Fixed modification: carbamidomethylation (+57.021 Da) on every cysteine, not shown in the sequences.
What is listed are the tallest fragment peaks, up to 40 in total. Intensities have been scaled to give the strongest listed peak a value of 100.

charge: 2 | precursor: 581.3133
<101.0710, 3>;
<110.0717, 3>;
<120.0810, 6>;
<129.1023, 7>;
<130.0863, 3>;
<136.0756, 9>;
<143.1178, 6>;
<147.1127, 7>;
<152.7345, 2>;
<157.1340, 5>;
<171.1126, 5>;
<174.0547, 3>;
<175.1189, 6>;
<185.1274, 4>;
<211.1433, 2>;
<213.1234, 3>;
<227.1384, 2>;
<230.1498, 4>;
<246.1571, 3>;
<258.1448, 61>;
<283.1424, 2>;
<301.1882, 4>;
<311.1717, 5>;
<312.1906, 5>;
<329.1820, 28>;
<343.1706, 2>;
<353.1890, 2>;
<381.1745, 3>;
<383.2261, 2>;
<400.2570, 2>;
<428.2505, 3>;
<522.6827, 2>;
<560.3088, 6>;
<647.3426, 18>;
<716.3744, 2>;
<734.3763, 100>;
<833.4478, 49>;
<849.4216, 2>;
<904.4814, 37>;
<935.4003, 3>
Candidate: SGLAVSSSLNAR
Confidence in the match: 99%
Modified residues: none; Chemical formula: C47H84N16O18; Calculated monoisotopic mass: 1160.6149 Da; Error: -2.5 ppm; Intensity explained: 84%; Backbone bonds with an ion: 7 of 11; From protein: Cytochrome b-c1 complex subunit Rieske, mitochondrial (uqcrfs1, A7MCR1); Residues: 61-72; Measured neutral mass: 1160.612 Da; Order not shown by the fragments: S1-L3, S8-N10
Peak annotations: y1 = 175.12; y2 = 246.16; y5 = 560.31; y6 = 647.34; y7 = 734.38; y8 = 833.45; y9 = 904.48; b3 = 258.14; b4 = 329.18; b5 = 428.25; y3-NH3 = 343.17; y7-H2O = 716.37; b4-H2O = 311.17; a3 = 230.15; a4 = 301.19; a5 = 400.26; int. GL-CO = 143.12; int. LA-CO = 157.13; int. GL = 171.11; int. LA = 185.13

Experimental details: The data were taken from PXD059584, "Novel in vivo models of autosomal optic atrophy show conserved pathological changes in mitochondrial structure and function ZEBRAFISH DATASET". Species: Danio rerio. Sample conditions: material: larval heads. Proteins were proteolysed with trypsin. Source instrument: Q Exactive. Fragments with a clear isotope pattern were recalculated as singly charged ions.